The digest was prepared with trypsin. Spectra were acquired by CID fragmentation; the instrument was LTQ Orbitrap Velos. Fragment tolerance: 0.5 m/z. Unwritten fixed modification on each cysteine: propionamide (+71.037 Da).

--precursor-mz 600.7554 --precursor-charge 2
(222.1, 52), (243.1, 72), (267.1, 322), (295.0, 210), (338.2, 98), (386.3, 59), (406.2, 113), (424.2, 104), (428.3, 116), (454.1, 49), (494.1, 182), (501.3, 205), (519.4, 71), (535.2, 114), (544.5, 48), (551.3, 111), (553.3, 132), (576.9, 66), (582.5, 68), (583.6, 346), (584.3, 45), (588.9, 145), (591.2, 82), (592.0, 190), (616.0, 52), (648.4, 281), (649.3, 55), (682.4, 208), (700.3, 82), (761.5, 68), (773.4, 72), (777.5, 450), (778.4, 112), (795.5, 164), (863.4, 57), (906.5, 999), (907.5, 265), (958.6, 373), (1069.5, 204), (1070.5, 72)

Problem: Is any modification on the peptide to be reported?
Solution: No, none.

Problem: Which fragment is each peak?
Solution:
338.2  y_2 +YR
501.3  y_3 +Y
648.4  y_4 +F
777.5  y_5 +E
906.5  y_6 +E
1069.5  y_7 +Y
295.0  b_2 +MY
424.2  b_3 +E
553.3  b_4 +E
700.3  b_5 +F
863.4  b_6 +Y
406.2  b_3-H2O
535.2  b_4-H2O
682.4  b_5-H2O
267.1  a_2
592.0  precursor-H2O++
649.3  y_4 iso1
778.4  y_5 iso1
907.5  y_6 iso1
1070.5  y_7 iso1

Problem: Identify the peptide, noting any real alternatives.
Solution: MYEEFYYR - 0.99

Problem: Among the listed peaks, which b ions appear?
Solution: b2, b3, b4, b5 and b6.